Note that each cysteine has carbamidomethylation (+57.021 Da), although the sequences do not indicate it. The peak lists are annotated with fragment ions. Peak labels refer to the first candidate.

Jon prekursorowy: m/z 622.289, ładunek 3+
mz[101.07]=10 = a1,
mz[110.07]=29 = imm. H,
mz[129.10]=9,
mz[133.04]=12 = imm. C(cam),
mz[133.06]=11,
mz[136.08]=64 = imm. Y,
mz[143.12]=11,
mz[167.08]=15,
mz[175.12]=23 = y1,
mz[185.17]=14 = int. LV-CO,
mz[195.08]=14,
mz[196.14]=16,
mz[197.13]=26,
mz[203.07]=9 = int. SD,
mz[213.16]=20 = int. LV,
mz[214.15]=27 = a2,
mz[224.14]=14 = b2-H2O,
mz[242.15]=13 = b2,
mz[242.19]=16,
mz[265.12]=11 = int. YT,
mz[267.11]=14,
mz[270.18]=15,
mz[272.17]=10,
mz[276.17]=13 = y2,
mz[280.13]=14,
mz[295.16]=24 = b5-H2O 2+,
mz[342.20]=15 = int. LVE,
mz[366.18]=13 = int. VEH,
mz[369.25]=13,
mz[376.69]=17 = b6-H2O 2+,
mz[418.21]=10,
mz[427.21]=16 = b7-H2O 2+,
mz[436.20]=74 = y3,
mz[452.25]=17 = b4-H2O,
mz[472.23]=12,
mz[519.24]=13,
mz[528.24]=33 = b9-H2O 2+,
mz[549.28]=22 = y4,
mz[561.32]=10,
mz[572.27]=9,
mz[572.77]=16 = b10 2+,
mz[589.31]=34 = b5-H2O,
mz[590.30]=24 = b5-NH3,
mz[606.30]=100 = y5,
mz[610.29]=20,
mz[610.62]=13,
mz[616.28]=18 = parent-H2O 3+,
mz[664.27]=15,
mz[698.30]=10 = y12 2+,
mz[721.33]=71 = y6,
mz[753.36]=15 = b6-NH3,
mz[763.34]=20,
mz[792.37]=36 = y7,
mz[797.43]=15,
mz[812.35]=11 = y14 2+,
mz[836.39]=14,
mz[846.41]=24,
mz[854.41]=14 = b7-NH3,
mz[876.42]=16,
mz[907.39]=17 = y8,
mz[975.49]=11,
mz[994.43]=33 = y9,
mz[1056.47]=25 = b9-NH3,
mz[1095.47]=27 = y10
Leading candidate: QLVEHYTSDADGLCTR (near certain)
Intensity explained: 71% | Precursor neutral mass: 1863.845 Da

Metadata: The sample derives from Homo sapiens. Sample details: material: colorectal tissue, microdissected cells (FFPE); clinical group: normal mucosa. Dissociation method: HCD.